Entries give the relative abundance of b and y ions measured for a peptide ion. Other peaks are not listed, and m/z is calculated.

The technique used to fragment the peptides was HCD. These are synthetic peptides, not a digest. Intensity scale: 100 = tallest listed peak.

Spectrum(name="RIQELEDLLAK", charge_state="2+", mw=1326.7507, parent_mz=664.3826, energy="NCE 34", ms2={884.447: (100.0, "b7"), 997.531: (58.9, "b8"), 218.150: (36.8, "y2"), 1110.615: (30.5, "b9"), 147.113: (26.3, "y1"), 1181.652: (17.9, "b10"), 331.234: (9.5, "y3"), 444.318: (9.5, "y4"), 527.294: (8.4, "b4"), 640.378: (8.4, "b5"), 769.420: (8.4, "b6"), 442.727: (5.3, "b7^2"), 398.251: (3.2, "b3"), 499.269: (3.2, "b8^2"), 385.214: (2.1, "b6^2"), 559.345: (2.1, "y5"), 320.692: (1.1, "b5^2")})

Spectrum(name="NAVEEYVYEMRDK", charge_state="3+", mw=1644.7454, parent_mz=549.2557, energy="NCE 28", ms2={549.281: (100.0, "y4"), 730.840: (65.0, "y11^2"), 681.306: (59.0, "y10^2"), 841.387: (21.0, "y6"), 766.359: (18.0, "y12^2"), 186.087: (17.0, "b2"), 616.784: (17.0, "y9^2"), 552.263: (15.0, "y8^2"), 147.113: (10.0, "y1"), 285.156: (10.0, "b3"), 940.456: (10.0, "y7"), 678.324: (9.0, "y5"), 1103.519: (6.0, "y8"), 470.731: (5.0, "y7^2"), 706.304: (5.0, "b6"), 421.197: (4.0, "y6^2"), 262.140: (1.0, "y2"), 418.241: (1.0, "y3"), 1232.562: (1.0, "y9")})

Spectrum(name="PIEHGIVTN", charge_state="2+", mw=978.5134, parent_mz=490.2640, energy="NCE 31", ms2={133.061: (100.0, "y1"), 647.351: (84.0, "b6"), 234.108: (82.0, "y2"), 746.420: (58.0, "b7"), 534.267: (46.0, "b5"), 324.179: (36.0, "b6^2"), 373.713: (23.0, "b7^2"), 424.237: (14.0, "b8^2"), 477.246: (12.0, "b4"), 847.467: (12.0, "b8"), 267.637: (8.0, "b5^2"), 211.144: (7.0, "b2"), 333.177: (6.0, "y3"), 340.187: (6.0, "b3"), 769.384: (3.0, "y7"), 882.468: (3.0, "y8"), 640.341: (2.0, "y6"), 503.282: (1.0, "y5")})

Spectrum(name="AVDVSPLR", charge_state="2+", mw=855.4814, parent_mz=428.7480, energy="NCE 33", ms2={686.383: (100.0, "y6"), 571.356: (33.0, "y5"), 472.288: (32.0, "y4"), 171.113: (21.0, "b2"), 175.119: (15.0, "y1"), 286.140: (15.0, "b3"), 385.256: (12.0, "y3"), 785.452: (2.0, "y7")})

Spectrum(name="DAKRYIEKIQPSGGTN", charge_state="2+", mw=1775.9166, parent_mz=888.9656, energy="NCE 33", ms2={532.236: (100.0, "y6"), 1245.695: (87.0, "b10"), 1117.636: (32.0, "b9"), 822.939: (27.0, "b15^2"), 1004.552: (24.0, "b8"), 831.452: (19.0, "y15^2"), 876.457: (16.0, "b7"), 623.351: (14.0, "b10^2"), 660.295: (12.0, "y7"), 715.394: (10.0, "b12^2"), 747.415: (9.0, "b6"), 772.415: (9.0, "b14^2"), 671.878: (8.0, "b11^2"), 743.904: (8.0, "b13^2"), 133.061: (6.0, "y1"), 234.108: (6.0, "y2"), 435.183: (6.0, "y5"), 471.267: (6.0, "b4"), 901.474: (6.0, "y9"), 348.151: (5.0, "y4"), 559.322: (5.0, "b9^2"), 1030.516: (4.0, "y10"), 502.780: (3.0, "b8^2"), 634.331: (3.0, "b5"), 773.379: (2.0, "y8")})